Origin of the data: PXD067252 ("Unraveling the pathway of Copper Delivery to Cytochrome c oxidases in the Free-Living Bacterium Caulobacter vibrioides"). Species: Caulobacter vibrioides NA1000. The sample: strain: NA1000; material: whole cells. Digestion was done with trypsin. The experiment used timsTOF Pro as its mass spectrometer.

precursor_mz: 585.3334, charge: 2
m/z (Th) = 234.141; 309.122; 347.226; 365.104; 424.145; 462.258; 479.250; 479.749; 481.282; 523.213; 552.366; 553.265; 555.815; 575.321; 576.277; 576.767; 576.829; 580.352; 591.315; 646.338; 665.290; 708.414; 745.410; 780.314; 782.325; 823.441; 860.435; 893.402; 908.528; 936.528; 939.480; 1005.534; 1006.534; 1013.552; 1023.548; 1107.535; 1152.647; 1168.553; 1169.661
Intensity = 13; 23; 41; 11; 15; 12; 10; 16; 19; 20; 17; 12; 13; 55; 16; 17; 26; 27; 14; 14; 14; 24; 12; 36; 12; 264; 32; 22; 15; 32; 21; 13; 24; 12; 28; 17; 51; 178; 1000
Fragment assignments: y(2) 234.141, y(3) 347.226, y(4) 462.258, b(5) 481.282, p-17(2+) 576.829, b(6) 580.352, b(7) 708.414, b(8) 823.441, a(9) 908.528, b(9) 936.528, b(10)-18 1005.534, b(10)-17 1006.534, y(10) 1013.552, b(10) 1023.548, p 1169.661
Plausible peptides:
  RPGIGVQDLSK (secure)
Monoisotopic mass: 1168.6564 Da; Precursor mass error: -3.6 ppm; Bonds covered: 7 of 10; Protein: MarR-family transcriptional regulator (CCNA_03025, A0A0H3CC21); Protein's organism: Caulobacter vibrioides; Order taken from the database: P2-G5